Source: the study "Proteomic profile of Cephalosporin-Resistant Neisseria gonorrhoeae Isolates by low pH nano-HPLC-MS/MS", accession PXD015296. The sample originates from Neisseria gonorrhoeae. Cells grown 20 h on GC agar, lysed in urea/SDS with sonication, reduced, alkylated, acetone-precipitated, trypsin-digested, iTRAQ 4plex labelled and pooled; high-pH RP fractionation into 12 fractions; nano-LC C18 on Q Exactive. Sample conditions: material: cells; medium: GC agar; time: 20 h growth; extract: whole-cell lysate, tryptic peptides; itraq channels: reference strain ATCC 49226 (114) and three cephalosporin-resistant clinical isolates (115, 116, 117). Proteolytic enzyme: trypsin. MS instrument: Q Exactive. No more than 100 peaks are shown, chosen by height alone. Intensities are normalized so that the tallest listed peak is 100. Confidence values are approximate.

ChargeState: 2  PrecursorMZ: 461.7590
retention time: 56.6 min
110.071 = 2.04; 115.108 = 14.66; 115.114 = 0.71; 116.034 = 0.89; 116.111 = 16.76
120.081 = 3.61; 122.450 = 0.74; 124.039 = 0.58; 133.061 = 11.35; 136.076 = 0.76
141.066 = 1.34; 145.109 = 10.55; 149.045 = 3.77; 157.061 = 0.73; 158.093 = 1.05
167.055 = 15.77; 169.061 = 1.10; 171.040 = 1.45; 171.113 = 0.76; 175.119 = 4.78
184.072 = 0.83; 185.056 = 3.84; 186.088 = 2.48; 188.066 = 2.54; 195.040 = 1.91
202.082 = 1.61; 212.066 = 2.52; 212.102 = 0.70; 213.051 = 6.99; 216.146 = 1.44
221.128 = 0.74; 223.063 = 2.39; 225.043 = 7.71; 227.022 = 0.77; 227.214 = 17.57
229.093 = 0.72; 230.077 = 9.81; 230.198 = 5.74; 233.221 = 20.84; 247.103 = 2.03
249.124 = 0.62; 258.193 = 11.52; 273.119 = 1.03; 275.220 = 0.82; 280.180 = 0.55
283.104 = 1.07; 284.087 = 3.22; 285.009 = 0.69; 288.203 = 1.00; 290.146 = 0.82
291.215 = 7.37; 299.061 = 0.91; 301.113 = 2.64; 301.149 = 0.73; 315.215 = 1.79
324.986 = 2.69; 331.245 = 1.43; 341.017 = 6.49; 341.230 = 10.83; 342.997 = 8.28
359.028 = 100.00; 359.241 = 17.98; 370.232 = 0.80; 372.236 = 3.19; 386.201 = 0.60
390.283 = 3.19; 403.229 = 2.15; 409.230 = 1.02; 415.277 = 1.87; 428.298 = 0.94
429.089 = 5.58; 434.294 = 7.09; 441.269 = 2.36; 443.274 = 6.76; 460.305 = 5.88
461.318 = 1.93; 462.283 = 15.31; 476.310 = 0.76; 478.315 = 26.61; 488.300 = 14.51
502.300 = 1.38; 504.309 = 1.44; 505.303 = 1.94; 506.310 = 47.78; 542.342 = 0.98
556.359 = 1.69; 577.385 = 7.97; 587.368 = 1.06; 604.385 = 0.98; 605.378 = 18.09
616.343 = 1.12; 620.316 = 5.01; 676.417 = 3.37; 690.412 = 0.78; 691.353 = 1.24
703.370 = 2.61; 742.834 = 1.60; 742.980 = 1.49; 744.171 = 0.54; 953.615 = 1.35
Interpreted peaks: 133.061 is y1+ +N, 247.103 is y2+ +N, 258.193 is b1+ +(itraq4)-L, 359.241 is b2+ +T, 506.310 is b3+ +F, 605.378 is b4+ +V, 676.417 is b5+ +A, 229.093 is y2-H2O+, 230.077 is y2-NH3+, 301.113 is y3-NH3+, 341.230 is b2-H2O+, 488.300 is b3-H2O+, 587.368 is b4-H2O+, 230.198 is a1+, 331.245 is a2+, 478.315 is a3+, 577.385 is a4+, 120.081 is F immonium, 145.109 is intact tag, 115.108 is reporter ion, 115.114 is reporter ion, 116.111 is reporter ion
Match: (itraq4)-LTFVANN 0.99
Elemental formula: C39[13C]3H67N10[15N]O12
Calculated monoisotopic mass: 921.5042 Da
Mass error: -0.8 ppm
Intensity explained: 42%
Backbone bonds with an ion: 6 of 6
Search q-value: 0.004
Protein: Large ribosomal subunit protein uL6 (rplF, Q5F5U2)
Location: 50-56
Taxon: Neisseria gonorrhoeae
Observed mass: 921.503 Da
Order not shown by the fragments: none